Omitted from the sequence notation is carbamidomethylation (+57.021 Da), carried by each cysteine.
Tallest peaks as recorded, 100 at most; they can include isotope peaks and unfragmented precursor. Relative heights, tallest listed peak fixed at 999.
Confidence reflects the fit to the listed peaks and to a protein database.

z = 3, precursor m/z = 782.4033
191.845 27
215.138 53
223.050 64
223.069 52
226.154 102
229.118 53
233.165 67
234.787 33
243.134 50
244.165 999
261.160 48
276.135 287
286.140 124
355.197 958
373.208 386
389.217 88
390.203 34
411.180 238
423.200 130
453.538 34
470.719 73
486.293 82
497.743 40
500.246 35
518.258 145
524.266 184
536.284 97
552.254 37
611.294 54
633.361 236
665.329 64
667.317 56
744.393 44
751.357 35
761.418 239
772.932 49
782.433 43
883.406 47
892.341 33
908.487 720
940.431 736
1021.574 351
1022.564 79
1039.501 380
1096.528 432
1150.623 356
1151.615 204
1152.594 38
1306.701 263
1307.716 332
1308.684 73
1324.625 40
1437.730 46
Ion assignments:
215.138  int. EL-CO
226.154  y2-H2O+
229.118  int. VE
233.165  int. LF-CO
243.134  int. EL
244.165  y2+
261.160  int. LF
276.135  int. FQ
286.140  int. GVE
355.197  y3-H2O+
373.208  y3+
389.217  int. LFQ
390.203  int. ELF
411.180  b3+
423.200  int. FQF
470.719  b9++
486.293  y4+
518.258  int. ELFQ
524.266  b4+
536.284  int. LFQF
611.294  b5+
633.361  y5+
744.393  y6-NH3+
751.357  b7-H2O+
761.418  y6+
883.406  b8+
908.487  y7+
940.431  b9+
1021.574  y8+
1039.501  b10+
1096.528  b11+
1150.623  y9+
1306.701  y11+
1324.625  b13+
1437.730  b14+
Rank 1: LCHLSSANGVGVELFQFIEPK
ID confidence: secure, 99%
Modified residues: only the fixed ones
Elemental formula: C106H165N27O31S
Mass error: -0.2 ppm
Explained intensity: 86%
Bond coverage: 15 of 20
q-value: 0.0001
Neutral mass: 2344.188 Da

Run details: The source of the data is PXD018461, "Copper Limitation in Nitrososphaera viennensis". organism=Nitrososphaera viennensis EN76. Recorded for this sample: strain: EN76; material: cells; treatment: copper limitation (TETA chelator); time: 13 days; extract: TRIzol protein extract. Digestion: trypsin. Run on Q Exactive Plus. The peak lists were processed by MaxQuant, which moves fragments of known charge to their 1+ m/z.